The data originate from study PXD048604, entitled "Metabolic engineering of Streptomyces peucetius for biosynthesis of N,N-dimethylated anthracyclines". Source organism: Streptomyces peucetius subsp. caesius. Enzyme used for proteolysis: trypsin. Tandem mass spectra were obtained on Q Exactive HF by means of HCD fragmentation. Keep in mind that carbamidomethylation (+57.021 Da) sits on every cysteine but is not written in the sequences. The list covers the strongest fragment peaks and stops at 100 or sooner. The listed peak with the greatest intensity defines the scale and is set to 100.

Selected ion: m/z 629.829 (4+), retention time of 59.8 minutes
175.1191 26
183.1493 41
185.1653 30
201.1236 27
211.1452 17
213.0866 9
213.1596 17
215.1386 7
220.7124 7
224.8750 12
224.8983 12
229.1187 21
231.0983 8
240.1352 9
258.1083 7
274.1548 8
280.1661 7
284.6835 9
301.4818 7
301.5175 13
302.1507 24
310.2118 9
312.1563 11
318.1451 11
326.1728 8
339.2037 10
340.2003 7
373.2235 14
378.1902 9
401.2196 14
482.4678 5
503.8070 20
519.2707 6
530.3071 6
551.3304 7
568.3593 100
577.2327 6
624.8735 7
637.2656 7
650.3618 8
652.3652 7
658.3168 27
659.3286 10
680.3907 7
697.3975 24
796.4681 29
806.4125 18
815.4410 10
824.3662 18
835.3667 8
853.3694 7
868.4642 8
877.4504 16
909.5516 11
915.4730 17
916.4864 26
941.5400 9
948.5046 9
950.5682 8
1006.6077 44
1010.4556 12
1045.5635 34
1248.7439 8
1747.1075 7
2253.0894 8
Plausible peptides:
1. SGYDGPYLPGFVAADPIVEPPAKR | fairly confident, 90%
Modified residues: none
Elemental formula: C117H174N28O34
Monoisotopic mass: 2515.2747 Da
Bond coverage: 8 of 23
Measured neutral mass: 2515.287 Da
Fragment matches: 175.1191 = y1 +R; 568.3593 = y5; 284.6835 = y5^2; 697.3975 = y6 +E; 796.4681 = y7 +V; 909.5516 = y8 +I; 1006.6077 = y9 +P; 503.8070 = y9^2; 577.2327 = b6; 853.3694 = b8 +YL; 551.3304 = y5-17; 340.2003 = y6-18^2; 835.3667 = b8-18; 258.1083 = AAD internal; 302.1507 = PGF internal; 310.2118 = PIV internal; 318.1451 = GPY internal; 326.1728 = DPI internal; 401.2196 = PGFV internal
Probable co-eluting peptide: EVTELSWPAAFEQQVR, 3+, precursor 630.65. Ions: 229.1187 = b2; 530.3071 = y4; 659.3286 = b6; 806.4125 = y6; 877.4504 = y7